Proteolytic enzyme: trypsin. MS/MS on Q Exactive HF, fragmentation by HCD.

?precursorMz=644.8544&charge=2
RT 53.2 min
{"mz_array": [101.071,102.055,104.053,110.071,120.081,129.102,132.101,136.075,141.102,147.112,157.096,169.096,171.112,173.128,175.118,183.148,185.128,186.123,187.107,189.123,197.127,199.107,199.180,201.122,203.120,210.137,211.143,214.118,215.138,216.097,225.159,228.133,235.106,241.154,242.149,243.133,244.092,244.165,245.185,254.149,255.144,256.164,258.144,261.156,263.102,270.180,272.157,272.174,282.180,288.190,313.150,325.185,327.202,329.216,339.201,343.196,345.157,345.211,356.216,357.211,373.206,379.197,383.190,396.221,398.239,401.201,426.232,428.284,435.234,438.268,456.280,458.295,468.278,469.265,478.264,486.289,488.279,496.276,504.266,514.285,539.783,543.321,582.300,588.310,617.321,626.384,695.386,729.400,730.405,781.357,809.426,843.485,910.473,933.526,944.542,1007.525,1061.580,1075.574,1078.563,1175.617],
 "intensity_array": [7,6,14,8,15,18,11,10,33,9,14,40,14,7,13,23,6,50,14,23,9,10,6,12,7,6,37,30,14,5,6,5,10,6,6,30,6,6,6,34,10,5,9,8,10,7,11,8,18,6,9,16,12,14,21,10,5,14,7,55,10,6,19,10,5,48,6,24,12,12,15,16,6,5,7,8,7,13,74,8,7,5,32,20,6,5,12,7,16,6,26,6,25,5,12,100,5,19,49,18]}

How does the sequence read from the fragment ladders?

The uncharged mass of the precursor at m/z 644.8544 (2+) is 1287.694 Da.

y series, C-terminal residue first, counted from water plus a proton (19.018):
y1 175.118: +156.100 = R
y3 435.234: +260.116 = possibly L/I + M(+15.99), or P + Y (order not shown)
y4 582.300: +147.066 = F
y5 695.386: +113.086 = L/I
y6 809.426: +114.040 = N
y7 910.473: +101.047 = T
y8 1007.525: +97.052 = P
y9 1078.563: +71.038 = A
y10 1175.617: +97.054 = P
The whole peptide (MH+) lies 113.08 above the last y ion, matching L/I

b ions in order from the N-terminus, measured from a proton (1.007):
b2 211.143: +210.136 = possibly L/I + P (order not shown)
b3 282.180: +71.037 = A

What the steps support is LPAPTNLF[260.116]R; they leave the rest open. Read L as L or I.

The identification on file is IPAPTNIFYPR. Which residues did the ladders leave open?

- YP: calculated 260.116, observed 260.116
Whole peptide: calculated 1287.698 Da, measured 1287.694.

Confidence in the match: near certain
Peak annotations: 1007.525 -> y8 | 504.266 -> y8^2 | 1078.563 -> y9 | 211.143 -> b2 | 582.300 -> y4 | 809.426 -> y6 | 910.473 -> y7 | 183.148 -> a2 | 588.310 -> y10^2 | 1175.617 -> y10 | 282.180 -> b3 | 120.081 -> immonium F | 175.118 -> y1 | 435.234 -> y3 | 695.386 -> y5 | 255.144 -> y2-NH3 | 136.075 -> immonium Y | 313.150 -> PTN internal | 539.783 -> y9^2 | 426.232 -> PTNI internal